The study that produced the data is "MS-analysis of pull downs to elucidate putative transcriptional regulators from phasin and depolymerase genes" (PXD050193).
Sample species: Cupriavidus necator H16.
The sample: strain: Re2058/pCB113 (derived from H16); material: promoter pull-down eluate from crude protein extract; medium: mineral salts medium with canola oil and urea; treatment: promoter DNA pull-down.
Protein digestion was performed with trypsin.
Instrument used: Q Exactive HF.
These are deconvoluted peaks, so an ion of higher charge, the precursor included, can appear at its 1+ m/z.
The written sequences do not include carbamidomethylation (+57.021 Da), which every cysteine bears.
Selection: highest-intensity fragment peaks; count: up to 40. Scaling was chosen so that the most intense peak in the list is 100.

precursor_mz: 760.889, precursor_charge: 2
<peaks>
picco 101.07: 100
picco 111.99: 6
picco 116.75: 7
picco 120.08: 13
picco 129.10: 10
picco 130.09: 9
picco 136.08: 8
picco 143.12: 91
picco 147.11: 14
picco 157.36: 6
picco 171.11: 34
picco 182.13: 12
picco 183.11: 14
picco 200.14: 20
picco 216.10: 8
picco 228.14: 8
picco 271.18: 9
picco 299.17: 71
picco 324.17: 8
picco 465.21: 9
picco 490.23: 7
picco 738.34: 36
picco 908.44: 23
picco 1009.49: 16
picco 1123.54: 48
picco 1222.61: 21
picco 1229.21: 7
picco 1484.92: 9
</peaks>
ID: GIQVNTGIFTARDE
Chance of being right: 0.99
Modified residues: none
Monoisotopic mass: 1519.7631 Da
Bonds covered: 7 of 13
Order not fixed by the main ion series: G1-I2, G7-I8, F9-T10, A11-E14
Annotated peaks: 101.07: immonium Q; 120.08: immonium F; 143.12: a2; 171.11: b2; 200.14: internal-QV-CO; 216.10: internal-NT; 228.14: internal-QV; 271.18: a3; 299.17: b3; 490.23: y4; 738.34: y6; 908.44: y8; 1009.49: y9; 1123.54: y10; 1222.61: y11